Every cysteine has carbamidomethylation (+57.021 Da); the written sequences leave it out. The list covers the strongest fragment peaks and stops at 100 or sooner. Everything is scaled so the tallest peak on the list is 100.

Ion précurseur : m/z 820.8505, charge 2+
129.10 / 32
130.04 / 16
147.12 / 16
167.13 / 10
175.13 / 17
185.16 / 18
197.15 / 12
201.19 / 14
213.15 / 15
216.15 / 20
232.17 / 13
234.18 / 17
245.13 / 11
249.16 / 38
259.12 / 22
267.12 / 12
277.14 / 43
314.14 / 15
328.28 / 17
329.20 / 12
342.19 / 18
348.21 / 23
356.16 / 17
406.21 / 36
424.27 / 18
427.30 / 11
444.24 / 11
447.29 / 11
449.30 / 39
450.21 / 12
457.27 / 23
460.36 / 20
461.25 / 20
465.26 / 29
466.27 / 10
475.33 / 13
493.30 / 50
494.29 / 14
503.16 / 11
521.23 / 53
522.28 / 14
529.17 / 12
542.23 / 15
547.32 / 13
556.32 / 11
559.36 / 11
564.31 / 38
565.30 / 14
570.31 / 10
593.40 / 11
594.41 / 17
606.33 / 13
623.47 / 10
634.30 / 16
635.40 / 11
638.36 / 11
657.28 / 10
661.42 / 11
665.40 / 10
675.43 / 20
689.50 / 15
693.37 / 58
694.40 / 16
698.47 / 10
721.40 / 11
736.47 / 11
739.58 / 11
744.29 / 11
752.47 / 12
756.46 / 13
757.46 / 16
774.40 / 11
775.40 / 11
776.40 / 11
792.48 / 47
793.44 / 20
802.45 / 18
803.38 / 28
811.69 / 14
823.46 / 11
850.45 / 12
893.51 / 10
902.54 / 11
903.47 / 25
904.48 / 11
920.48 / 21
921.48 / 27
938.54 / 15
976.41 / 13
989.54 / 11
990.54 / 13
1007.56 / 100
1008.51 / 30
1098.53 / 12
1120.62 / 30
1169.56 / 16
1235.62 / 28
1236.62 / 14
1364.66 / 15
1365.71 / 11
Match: M(ox)EEDLSQVEDTNSK
How sure: 0.99
Could also be: none in contention
Modifications: oxidation on M1 | Formula: C64H105N17O31S | Calculated monoisotopic mass: 1639.6883 Da | Error: -1.1 ppm | Matched intensity: 53% | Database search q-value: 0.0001 | Protein: Uncharacterized protein (A0A913XA20) | Residues: 979-992 | Neutral mass: 1639.686 Da | Order taken from the database: M1-E2
Assignments:
ion	m/z
y1-H2O	129.10
y1	147.12
y2-H2O	216.15
y2	234.18
a2	249.16
b2-H2O	259.12
b2	277.14
y3	348.21
b3	406.21
y4	449.30
y4 isotope	450.21
a4	493.30
b4-H2O	503.16
b4	521.23
b4 isotope	522.28
y5-NH3	547.32
y5	564.31
y5 isotope	565.30
a5	606.33
b5	634.30
y6	693.37
y6 isotope	694.40
b6	721.40
y7-H2O	774.40
y7	792.48
y7 isotope	793.44
y8-NH3	903.47
y8-NH3 isotope	904.48
y8	920.48
y9-H2O	989.54
y9-NH3	990.54
y9	1007.56
y9 isotope	1008.51
y10	1120.62
y11	1235.62
y11 isotope	1236.62
y12	1364.66
y12 isotope	1365.71

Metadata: The biological material was derived from Exaiptasia diaphana. Proteins were subjected to digestion with trypsin. Instrument and fragmentation method: Orbitrap Fusion Lumos, HCD. Fragments were measured at unit resolution, so match them within 0.5 m/z.